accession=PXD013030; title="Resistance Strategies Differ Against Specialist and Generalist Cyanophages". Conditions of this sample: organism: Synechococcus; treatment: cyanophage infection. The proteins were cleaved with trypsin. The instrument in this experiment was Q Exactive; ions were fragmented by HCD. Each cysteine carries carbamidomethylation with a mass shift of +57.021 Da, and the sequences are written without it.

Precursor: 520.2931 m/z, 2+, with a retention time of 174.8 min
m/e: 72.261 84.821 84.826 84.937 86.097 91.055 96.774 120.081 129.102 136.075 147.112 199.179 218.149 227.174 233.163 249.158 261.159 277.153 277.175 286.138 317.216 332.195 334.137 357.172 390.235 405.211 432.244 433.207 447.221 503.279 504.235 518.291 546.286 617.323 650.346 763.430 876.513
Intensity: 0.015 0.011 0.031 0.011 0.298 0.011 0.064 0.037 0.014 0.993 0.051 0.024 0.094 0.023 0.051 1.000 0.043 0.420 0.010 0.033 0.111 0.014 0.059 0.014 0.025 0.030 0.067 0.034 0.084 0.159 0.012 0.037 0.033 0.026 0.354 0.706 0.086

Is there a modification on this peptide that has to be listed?
Modifications to report: none.

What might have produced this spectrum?
  YLLFADVAK [0.99]

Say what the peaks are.
86.097: immonium L/I, 120.081: immonium F, 129.102: y1-18, 136.075: immonium Y, 147.112: y1, 199.179: internal-LL-28, 218.149: y2, 227.174: internal-LL, 233.163: internal-LF-28, 249.158: a2, 261.159: internal-LF, 277.153: b2, 286.138: internal-ADV, 317.216: y3, 332.195: internal-LFA, 334.137: internal-FAD, 357.172: internal-ADVA, 390.235: b3, 432.244: y4, 433.207: internal-FADV, 447.221: internal-LFAD, 503.279: y5, 650.346: y6, 763.430: y7, 876.513: y8

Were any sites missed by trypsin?
Missed sites: 0.

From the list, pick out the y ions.
y1, y2, y3, y4, y5, y6, y7 and y8.